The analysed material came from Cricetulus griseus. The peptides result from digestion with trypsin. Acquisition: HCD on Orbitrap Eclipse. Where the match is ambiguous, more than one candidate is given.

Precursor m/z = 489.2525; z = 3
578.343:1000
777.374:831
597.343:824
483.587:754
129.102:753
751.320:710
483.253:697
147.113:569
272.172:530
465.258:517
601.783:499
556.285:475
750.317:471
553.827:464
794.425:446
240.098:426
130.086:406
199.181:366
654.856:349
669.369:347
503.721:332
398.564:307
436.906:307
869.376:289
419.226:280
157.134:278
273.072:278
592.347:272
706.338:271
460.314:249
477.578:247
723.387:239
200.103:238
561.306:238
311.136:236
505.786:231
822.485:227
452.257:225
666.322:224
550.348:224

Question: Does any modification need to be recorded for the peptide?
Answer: Yes, the peptide is modified: formylation on the N-terminus.

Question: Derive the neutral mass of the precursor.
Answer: Using (m/z − 1.00728) × 3, the mass is 1464.736 Da.

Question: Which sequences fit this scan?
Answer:
#1 [Formyl]-EDSQRPGAHLTVK | 85%

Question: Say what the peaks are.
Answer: 129.10: y(1)-H2O, 130.09: y(1)-NH3, 147.11: y(1), 273.07: b(2), 398.56: y(11)³⁺, 436.91: y(12)³⁺, 460.31: y(4), 483.25: prec-H2O³⁺, 483.59: prec-H2O³⁺+i, 503.72: b(9)²⁺, 553.83: y(10)²⁺, 597.34: y(11)²⁺, 601.78: b(11)-H2O²⁺, 654.86: y(12)²⁺, 822.49: y(8), 869.38: b(8)